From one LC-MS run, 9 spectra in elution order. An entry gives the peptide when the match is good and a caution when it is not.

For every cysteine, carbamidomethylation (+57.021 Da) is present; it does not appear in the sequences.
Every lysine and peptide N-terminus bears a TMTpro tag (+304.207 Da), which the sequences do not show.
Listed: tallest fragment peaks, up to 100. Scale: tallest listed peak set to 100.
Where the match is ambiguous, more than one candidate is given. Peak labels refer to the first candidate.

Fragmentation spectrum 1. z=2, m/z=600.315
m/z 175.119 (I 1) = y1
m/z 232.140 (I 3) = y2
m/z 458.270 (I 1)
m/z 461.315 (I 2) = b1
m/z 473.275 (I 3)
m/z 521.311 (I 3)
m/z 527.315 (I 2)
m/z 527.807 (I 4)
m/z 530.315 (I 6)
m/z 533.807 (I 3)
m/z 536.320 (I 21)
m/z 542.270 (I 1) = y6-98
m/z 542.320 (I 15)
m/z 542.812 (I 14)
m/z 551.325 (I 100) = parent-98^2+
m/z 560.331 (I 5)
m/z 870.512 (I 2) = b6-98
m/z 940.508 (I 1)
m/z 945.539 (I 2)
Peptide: RVPGSS[+79.9663]GR
ID confidence: weak
Lower-ranked matches: RVPGS[+79.9663]SGR, weak
Same sequence; the site is what is uncertain.
From protein: Serine/threonine-protein kinase OSR1 (OXSR1, O95747)
Position in protein: 320-327

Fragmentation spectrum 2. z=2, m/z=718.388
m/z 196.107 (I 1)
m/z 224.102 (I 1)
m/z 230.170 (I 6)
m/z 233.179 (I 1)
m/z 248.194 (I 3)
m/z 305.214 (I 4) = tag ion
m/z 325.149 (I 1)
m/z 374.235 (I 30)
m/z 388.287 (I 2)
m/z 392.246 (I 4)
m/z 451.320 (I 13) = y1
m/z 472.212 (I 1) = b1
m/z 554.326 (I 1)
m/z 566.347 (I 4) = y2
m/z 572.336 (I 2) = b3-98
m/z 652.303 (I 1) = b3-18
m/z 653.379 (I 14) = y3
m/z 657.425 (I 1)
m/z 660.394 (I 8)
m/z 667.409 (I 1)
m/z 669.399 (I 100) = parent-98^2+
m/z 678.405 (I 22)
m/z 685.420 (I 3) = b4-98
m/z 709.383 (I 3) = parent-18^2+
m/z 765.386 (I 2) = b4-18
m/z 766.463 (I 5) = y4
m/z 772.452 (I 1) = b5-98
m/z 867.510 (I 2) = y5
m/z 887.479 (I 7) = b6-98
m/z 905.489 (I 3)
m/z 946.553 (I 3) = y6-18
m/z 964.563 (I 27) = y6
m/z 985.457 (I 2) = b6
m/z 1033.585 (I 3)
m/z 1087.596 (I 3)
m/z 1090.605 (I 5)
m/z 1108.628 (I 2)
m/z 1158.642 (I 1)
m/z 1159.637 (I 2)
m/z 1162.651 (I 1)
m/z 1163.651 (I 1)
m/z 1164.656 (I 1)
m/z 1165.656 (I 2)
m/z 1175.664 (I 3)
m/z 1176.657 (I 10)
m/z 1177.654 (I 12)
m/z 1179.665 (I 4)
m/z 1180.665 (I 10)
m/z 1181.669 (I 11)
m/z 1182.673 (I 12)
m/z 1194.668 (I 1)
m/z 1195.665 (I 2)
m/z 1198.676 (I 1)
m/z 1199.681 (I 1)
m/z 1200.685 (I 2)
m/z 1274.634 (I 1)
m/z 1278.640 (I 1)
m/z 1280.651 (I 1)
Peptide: S[+79.9663]PTISDK
ID confidence: very strong
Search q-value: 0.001
From protein: Zinc finger protein 609 (ZNF609, O15014)
Position in protein: 1313-1319

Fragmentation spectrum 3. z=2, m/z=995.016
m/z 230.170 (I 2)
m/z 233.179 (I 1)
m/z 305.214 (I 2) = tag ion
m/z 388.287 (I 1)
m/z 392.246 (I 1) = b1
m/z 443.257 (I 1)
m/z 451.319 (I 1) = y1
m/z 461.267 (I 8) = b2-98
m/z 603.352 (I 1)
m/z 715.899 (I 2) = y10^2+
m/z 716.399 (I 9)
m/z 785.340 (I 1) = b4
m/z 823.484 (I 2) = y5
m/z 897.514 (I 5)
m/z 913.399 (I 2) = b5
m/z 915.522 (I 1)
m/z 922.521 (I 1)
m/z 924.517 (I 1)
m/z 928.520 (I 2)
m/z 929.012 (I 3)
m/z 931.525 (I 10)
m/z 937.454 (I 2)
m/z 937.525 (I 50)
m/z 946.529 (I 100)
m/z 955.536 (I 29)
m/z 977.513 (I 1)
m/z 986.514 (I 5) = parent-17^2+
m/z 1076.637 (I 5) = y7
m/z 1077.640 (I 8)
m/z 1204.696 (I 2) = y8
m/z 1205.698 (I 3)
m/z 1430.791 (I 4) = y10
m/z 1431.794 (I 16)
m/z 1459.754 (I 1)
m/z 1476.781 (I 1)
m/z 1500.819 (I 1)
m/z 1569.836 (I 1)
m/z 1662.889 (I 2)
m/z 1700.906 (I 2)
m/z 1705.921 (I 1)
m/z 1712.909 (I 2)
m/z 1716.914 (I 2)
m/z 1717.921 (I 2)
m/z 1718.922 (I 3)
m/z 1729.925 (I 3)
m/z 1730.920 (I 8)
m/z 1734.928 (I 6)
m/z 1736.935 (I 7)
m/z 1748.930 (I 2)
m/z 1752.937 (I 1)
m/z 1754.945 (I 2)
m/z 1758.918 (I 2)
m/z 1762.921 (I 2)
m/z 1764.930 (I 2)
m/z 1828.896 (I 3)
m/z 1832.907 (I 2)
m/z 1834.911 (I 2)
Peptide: SS[+79.9663]PEQPRPSTSK
ID confidence: strong
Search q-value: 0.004
From protein: Protein PML (PML, P29590)
Position in protein: 504-515

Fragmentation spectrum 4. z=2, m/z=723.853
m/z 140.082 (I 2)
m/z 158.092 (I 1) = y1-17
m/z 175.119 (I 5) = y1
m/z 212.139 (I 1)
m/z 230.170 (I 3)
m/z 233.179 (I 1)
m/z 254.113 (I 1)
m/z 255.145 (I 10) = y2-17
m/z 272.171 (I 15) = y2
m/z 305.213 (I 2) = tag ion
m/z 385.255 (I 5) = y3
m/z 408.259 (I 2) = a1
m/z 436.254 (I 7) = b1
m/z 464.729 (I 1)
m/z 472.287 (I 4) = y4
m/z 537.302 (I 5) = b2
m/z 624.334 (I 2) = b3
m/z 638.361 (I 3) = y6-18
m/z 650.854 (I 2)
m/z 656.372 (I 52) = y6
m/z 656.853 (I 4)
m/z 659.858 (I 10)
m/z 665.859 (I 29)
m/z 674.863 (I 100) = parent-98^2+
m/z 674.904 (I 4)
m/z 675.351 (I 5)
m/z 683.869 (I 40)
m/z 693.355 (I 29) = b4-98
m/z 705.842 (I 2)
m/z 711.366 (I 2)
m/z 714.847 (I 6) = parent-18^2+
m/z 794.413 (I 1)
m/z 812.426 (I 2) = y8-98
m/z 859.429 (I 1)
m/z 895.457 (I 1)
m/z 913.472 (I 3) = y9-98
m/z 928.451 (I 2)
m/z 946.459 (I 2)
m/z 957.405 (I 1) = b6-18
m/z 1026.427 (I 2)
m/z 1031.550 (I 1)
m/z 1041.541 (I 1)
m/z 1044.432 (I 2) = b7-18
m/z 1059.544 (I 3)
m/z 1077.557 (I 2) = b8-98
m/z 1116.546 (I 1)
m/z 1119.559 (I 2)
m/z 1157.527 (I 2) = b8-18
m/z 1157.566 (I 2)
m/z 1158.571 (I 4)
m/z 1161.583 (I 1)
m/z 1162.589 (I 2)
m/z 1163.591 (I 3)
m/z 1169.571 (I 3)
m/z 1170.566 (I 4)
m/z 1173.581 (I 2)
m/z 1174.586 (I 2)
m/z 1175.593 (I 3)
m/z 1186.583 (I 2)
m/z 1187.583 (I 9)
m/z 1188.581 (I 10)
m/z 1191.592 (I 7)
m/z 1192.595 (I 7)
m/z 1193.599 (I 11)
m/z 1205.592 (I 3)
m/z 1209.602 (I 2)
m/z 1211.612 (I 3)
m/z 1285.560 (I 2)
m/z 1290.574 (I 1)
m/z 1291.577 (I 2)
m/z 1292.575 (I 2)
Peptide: MTSS[+79.9663]PSSIPR
ID confidence: very strong
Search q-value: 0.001
From protein: Fibrinogen silencer-binding protein (FSBP, O95073)
Position in protein: 203-212

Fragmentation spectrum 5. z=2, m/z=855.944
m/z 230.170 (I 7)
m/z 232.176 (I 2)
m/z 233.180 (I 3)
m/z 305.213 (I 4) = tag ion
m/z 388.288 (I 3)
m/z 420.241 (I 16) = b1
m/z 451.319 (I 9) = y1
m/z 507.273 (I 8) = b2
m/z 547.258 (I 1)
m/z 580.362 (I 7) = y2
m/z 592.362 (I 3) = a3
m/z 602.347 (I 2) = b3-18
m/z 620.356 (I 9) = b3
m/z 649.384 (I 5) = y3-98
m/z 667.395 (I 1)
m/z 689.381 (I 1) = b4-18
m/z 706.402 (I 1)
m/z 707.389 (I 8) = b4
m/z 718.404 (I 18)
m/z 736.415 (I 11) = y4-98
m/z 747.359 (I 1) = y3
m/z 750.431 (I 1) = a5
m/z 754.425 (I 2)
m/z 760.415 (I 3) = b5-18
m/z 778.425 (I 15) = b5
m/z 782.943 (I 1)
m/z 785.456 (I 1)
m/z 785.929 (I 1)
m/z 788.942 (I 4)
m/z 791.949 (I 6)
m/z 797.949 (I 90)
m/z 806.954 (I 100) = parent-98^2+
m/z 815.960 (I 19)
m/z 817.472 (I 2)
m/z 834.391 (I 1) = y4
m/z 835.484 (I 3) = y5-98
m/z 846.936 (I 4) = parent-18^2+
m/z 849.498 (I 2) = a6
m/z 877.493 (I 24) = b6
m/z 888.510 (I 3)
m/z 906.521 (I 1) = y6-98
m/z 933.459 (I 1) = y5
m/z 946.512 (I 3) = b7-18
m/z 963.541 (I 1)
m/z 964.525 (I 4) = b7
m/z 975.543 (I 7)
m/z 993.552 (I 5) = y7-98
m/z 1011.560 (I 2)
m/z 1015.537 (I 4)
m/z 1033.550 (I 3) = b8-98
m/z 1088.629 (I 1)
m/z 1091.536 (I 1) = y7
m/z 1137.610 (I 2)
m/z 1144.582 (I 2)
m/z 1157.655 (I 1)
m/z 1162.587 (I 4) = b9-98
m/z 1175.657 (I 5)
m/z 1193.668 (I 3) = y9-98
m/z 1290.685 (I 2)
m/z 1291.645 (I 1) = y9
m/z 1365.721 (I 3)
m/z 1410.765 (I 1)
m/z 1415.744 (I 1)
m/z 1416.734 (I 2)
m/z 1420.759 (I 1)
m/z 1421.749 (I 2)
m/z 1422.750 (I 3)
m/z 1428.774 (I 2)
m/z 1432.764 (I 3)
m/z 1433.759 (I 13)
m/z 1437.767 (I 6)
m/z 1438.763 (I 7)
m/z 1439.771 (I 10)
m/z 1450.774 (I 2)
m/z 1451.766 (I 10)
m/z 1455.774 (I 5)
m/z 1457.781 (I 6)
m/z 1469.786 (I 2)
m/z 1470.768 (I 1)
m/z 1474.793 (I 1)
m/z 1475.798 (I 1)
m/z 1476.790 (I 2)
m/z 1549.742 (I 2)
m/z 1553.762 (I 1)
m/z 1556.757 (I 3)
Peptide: DSISAVSS[+79.9663]EK
ID confidence: very strong
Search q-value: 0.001
From protein: Microtubule-associated protein 1B (MAP1B, P46821)
Position in protein: 1241-1250

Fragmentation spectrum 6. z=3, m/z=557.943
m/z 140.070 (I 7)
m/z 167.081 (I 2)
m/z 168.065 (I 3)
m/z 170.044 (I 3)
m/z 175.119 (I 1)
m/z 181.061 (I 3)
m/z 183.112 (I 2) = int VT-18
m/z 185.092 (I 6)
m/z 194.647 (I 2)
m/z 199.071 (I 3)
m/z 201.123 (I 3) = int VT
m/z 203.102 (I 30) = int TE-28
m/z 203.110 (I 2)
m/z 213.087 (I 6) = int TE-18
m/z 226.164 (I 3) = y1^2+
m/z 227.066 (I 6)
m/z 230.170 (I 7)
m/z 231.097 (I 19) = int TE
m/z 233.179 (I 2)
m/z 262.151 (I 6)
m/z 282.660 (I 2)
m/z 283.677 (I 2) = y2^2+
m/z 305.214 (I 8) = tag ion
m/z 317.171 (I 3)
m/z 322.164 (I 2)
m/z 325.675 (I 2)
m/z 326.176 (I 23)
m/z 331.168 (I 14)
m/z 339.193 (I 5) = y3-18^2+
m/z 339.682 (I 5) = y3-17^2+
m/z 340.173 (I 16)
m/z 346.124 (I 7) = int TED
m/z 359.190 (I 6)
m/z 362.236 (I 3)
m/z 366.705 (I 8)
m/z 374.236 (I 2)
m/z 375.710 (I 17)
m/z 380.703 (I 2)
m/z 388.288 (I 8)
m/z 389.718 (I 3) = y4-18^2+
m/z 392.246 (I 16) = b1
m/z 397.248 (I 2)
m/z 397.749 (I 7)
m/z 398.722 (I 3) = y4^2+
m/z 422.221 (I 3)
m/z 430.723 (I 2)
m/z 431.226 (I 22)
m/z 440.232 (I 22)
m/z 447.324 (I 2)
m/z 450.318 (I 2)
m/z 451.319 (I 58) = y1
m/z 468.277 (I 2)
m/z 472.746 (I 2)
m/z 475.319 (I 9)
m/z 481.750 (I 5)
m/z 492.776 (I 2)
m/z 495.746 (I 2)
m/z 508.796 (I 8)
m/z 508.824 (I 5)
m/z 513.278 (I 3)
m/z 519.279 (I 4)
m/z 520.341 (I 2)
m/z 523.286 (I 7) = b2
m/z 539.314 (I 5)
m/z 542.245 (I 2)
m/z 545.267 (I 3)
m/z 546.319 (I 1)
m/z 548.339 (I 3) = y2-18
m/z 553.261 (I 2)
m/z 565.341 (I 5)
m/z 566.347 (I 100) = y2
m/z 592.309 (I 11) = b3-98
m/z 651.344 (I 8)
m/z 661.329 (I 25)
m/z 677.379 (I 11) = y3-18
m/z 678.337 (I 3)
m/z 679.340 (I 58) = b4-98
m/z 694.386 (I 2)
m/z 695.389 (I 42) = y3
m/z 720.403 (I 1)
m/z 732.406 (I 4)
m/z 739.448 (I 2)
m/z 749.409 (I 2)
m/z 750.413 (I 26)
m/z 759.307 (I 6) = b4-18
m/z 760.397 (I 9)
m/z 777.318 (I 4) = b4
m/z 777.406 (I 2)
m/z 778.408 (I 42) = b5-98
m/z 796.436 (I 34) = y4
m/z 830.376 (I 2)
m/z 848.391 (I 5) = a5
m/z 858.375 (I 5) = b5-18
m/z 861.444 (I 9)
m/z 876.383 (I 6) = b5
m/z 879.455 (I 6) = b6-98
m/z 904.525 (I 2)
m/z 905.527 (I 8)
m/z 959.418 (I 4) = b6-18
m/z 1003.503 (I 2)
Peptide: SMS[+79.9663]SVTEDK
ID confidence: strong
Lower-ranked matches: SMSS[+79.9663]VTEDK, very weak
Same sequence; the site is what is uncertain.
From protein: Krev interaction trapped protein 1 (KRIT1, O00522)
Position in protein: 274-282

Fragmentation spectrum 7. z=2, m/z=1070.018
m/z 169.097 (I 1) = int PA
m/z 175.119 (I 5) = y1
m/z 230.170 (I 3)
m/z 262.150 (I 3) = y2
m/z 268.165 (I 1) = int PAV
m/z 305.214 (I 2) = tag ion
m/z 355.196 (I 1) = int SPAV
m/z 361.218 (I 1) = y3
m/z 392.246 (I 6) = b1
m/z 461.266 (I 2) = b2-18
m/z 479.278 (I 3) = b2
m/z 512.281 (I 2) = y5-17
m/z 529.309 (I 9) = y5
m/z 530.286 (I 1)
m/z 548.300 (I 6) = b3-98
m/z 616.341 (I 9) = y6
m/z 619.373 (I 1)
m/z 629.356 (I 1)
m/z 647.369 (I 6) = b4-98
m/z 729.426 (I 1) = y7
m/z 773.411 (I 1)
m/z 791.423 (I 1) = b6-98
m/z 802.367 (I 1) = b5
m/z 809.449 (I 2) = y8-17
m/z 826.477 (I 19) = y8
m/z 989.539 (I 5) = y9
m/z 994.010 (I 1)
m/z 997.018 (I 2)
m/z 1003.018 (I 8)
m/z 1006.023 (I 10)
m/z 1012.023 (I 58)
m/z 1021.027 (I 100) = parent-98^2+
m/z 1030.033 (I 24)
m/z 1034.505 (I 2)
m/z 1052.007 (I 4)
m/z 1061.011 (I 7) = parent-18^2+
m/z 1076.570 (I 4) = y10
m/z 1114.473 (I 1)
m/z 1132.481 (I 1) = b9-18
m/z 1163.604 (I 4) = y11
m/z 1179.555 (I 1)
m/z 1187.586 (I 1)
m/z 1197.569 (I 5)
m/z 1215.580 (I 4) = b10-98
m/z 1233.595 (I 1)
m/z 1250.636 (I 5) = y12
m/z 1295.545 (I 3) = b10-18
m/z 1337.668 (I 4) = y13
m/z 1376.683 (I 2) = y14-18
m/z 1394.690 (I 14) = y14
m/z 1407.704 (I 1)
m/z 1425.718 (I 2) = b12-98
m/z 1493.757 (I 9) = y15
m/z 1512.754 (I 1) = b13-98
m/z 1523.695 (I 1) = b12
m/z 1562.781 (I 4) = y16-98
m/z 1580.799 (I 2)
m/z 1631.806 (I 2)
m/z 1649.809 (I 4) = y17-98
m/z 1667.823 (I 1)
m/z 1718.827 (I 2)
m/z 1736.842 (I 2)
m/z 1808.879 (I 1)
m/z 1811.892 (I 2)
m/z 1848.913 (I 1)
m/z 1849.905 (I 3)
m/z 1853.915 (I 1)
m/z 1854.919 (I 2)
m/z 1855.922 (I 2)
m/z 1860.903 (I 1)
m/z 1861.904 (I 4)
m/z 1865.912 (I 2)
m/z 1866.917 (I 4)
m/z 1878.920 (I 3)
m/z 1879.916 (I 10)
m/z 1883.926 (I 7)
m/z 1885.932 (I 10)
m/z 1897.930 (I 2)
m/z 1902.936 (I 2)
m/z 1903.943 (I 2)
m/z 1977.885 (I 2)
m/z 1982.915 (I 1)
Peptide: SSS[+79.9663]VGSSSSYPISPAVSR
ID confidence: strong
Lower-ranked matches: SS[+79.9663]SVGSSSSYPISPAVSR, very weak
Same sequence; the site is what is uncertain.
From protein: Plectin (PLEC, Q15149)
Position in protein: 4384-4401

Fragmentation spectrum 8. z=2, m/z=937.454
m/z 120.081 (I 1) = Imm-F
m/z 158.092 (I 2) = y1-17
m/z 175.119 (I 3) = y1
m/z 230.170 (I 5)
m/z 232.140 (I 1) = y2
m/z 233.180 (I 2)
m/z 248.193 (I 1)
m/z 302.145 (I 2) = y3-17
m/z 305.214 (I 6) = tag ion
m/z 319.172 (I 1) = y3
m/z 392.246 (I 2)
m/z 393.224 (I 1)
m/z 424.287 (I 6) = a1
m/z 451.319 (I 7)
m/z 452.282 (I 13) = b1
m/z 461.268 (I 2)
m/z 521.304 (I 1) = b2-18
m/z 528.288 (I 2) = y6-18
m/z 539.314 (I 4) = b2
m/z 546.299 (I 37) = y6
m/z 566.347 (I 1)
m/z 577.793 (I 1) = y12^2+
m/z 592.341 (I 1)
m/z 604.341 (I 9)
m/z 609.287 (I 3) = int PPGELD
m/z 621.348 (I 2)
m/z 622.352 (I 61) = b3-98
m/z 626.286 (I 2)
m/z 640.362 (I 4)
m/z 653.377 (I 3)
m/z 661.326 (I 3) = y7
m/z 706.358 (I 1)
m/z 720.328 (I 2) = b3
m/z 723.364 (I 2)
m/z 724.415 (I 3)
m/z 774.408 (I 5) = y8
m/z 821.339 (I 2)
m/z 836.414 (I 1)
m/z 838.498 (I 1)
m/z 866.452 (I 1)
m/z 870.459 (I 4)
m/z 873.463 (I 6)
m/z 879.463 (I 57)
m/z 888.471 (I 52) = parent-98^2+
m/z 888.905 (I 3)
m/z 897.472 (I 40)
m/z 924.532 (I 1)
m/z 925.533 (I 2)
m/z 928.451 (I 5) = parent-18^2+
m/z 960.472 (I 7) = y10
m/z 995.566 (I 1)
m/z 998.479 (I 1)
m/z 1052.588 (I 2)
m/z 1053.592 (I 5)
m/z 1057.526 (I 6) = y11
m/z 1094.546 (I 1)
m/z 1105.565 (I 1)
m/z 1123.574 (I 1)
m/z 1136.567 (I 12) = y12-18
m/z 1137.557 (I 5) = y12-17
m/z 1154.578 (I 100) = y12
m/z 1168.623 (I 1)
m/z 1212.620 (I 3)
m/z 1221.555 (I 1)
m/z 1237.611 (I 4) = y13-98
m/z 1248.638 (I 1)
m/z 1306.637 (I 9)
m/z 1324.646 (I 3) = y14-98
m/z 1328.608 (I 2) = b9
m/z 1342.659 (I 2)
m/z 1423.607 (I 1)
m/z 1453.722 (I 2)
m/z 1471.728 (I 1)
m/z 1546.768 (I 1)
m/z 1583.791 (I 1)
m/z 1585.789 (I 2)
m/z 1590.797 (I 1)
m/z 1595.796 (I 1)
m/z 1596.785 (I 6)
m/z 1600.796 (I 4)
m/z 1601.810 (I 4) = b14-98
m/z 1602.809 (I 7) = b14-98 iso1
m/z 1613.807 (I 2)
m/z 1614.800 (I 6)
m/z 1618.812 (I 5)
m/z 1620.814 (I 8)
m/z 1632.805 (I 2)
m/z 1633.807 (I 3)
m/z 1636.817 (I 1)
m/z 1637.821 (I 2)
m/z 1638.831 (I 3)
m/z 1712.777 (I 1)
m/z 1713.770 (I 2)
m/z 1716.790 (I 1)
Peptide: FST[+79.9663]PPGELDGGISGR
ID confidence: very strong
From protein: BCL11 transcription factor A (BCL11A, Q9H165)
Position in protein: 699-713

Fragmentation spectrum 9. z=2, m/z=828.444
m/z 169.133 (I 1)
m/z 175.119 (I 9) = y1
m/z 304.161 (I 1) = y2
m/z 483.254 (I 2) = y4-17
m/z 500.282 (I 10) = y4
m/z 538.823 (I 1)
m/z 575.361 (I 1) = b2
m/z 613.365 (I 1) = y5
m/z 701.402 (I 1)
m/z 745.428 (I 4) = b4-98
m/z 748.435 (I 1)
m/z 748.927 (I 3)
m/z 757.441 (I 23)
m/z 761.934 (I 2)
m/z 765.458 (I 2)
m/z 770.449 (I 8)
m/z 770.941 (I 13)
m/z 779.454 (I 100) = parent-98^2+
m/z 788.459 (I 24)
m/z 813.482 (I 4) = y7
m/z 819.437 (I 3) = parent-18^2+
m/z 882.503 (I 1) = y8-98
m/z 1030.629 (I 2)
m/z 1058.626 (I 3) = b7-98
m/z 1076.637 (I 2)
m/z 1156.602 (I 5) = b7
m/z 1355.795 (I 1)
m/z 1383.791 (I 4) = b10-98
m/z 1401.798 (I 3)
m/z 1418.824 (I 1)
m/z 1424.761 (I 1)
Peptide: NRTS[+79.9663]SIIPVER
ID confidence: strong
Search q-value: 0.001
From protein: Receptor-type tyrosine-protein phosphatase zeta (PTPRZ1, P23471)
Position in protein: 2052-2062

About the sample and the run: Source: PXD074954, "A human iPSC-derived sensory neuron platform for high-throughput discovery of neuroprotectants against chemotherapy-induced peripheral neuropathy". The sample material stems from Homo sapiens. Sample conditions: run type: fraction series; extract: Fe-NTA phosphopeptide enrichment; fraction: 4. Digest: trypsin. Spectra were recorded on Orbitrap Ascend using HCD fragmentation.